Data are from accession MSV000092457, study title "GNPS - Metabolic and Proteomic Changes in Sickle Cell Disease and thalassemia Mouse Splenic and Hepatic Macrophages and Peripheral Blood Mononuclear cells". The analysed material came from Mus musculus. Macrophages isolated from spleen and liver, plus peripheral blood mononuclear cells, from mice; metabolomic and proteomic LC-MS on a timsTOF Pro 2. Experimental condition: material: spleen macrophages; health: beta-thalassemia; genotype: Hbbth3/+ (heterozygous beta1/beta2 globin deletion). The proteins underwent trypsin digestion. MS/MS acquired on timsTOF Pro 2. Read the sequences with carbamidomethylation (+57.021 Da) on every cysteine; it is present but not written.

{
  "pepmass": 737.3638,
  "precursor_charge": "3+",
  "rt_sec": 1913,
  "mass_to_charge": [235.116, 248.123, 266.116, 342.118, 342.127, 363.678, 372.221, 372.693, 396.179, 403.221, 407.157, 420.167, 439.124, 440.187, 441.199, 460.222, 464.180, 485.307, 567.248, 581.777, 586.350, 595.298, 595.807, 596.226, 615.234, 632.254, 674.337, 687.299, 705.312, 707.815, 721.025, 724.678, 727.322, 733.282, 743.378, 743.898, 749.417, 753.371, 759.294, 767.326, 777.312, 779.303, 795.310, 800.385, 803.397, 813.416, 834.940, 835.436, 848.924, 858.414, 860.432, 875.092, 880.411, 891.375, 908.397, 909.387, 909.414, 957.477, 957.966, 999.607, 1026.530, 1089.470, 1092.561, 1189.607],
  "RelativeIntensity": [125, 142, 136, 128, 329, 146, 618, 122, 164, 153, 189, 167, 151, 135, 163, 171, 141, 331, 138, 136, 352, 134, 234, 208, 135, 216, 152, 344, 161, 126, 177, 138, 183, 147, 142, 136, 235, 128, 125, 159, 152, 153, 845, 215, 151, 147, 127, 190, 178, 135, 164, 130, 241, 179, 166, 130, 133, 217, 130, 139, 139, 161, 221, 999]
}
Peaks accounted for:
| m/z | ion |
|---|---|
| 342.127 | int. PDE |
| 372.221 | y3 |
| 441.199 | int. PDEV |
| 485.307 | y4 |
| 586.350 | y5 |
| 595.298 | y10++ |
| 615.234 | b6-NH3 |
| 632.254 | b6 |
| 705.312 | int. PDEVYT |
| 749.417 | y6 |
| 777.312 | b7-H2O |
| 795.310 | b7 |
| 891.375 | b8-NH3 |
| 908.397 | b8 |
| 1092.561 | y9 |
| 1189.607 | y10 |
Ranking: {"TTEDGQYIIPDEVYTIPQK": "99%"}
Modifications: none
Molecular formula: C99H152N22O35
Explained intensity: 41%
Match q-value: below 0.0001
Protein: Macrophage-expressed gene 1 protein (Mpeg1, A1L314)
Location: 72-90
Taxon: Mus musculus
Observed mass: 2209.070 Da
Order not fixed by the main ion series: T1-Q6, D11-V13, P17-K19